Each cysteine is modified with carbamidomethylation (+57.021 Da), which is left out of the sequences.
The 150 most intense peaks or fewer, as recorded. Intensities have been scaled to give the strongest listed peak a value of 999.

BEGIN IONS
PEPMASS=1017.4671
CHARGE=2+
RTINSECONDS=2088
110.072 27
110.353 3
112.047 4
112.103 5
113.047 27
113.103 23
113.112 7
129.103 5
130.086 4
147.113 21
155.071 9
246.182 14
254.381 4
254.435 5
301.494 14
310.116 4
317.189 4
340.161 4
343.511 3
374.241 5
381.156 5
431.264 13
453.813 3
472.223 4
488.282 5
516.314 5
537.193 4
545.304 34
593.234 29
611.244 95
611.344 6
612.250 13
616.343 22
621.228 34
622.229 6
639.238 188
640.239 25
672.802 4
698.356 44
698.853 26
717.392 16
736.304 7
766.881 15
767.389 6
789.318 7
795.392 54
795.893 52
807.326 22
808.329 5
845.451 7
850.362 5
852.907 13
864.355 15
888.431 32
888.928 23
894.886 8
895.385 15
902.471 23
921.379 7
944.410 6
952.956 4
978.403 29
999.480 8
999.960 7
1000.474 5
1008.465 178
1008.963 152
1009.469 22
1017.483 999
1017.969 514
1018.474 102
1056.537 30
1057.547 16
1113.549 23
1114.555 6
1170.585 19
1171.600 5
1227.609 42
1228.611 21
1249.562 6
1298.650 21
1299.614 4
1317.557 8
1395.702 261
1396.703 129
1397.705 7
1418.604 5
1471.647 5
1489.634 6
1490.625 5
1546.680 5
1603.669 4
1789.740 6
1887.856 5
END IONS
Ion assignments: 110.072 = immonium H | 129.103 = y1-H2O | 130.086 = y1-NH3 | 147.113 = y1 | 246.182 = y2 | 310.116 = int(DGH) | 340.161 = int(PAGGG) | 374.241 = y4 | 381.156 = int(ADGH) | 431.264 = y5 | 488.282 = y6 | 545.304 = y7 | 611.244 = a6 | 612.250 = a6 isotope | 616.343 = y8 | 621.228 = b6-H2O | 622.229 = b6-H2O isotope | 639.238 = b6 | 640.239 = b6 isotope | 698.356 = y19 2+ | 698.853 = y19 2+ isotope | 717.392 = y9 | 736.304 = b7 | 766.881 = y20 2+ | 767.389 = y20 2+ isotope | 789.318 = b8-H2O | 795.392 = y21 2+ | 795.893 = y21 2+ isotope | 807.326 = b8 | 808.329 = b8 isotope | 845.451 = y11 | 850.362 = b22-H2O 2+ | 852.907 = y22 2+ | 864.355 = b9 | 888.431 = y23 2+ | 888.928 = y23 2+ isotope | 894.886 = b23 2+ | 895.385 = b23 2+ isotope | 902.471 = y12 | 921.379 = b10 | 944.410 = b24 2+ | 952.956 = y24 2+ | 978.403 = b11 | 1008.465 = precursor-H2O 2+ | 1008.963 = precursor-H2O 2+ isotope | 1009.469 = precursor-H2O 2+ 2nd isotope | 1056.537 = y14 | 1057.547 = y14 isotope | 1113.549 = y15 | 1114.555 = y15 isotope | 1170.585 = y16 | 1227.609 = y17 | 1228.611 = y17 isotope | 1298.650 = y18 | 1317.557 = b16 | 1395.702 = y19 | 1396.703 = y19 isotope | 1397.705 = y19 2nd isotope | 1418.604 = b17 | 1471.647 = b18-H2O | 1489.634 = b18 | 1490.625 = b18 isotope | 1546.680 = b19 | 1603.669 = b20 | 1887.856 = b24
First choice: EEADGHPAGGGPGGGATAGGGGAVK, high, 99%
Molecular formula: C82H128N28O33; Precursor error: -0.1 ppm; Cleavages seen: 21 of 24; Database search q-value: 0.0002; Protein: Cell cycle control protein 50A (TMEM30A, Q5F362); Protein's organism: Gallus gallus; Order not fixed by the main ion series: P12-G13, G15-A16, G22-A23

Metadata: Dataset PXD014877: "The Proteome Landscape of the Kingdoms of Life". The sample: organism: Gallus gallus; fraction: high-pH fraction 7. Proteins were proteolysed with trypsin. Run on Q Exactive, fragmented with HCD.